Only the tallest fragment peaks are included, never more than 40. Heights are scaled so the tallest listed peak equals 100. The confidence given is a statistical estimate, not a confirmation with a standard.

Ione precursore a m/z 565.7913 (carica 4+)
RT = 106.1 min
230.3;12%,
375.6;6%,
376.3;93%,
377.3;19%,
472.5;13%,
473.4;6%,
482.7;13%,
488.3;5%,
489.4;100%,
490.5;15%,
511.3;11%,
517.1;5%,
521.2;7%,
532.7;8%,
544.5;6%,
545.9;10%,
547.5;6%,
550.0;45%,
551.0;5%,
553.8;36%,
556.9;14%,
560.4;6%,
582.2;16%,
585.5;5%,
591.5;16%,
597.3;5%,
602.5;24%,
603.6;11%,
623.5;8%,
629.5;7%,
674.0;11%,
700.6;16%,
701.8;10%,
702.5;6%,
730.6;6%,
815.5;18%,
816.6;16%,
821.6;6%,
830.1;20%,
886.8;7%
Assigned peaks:
mz,ion
376.3,y1 +K(tmt)
489.4,y2 +I
602.5,y3 +I
730.6,y4 +Q
623.5,y8^2
674.0,y9^2 +T
700.6,b4
815.5,b5 +D
830.1,b12^2 or y12-17^2
377.3,y1 13C
490.5,y2 13C
603.6,y3 13C
Best match: (tmt)-LELDDVTSNM(ox)EQIIK(tmt), carrying a calcium ion in place of two protons (+37.947 Da) at an undetermined site 0.90
Observed mass: 2259.136 Da

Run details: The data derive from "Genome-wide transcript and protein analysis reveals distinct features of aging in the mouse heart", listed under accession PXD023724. Sample species: Mus musculus. Experimental condition: strain: Diversity Outbred; material: heart; mixed in run: 10 mice of ages 6, 12 and 18 months, both sexes. Protease used: trypsin. Spectra from Orbitrap Fusion, fragmentation method CID. MS2 resolution: low (0.5 m/z tolerance).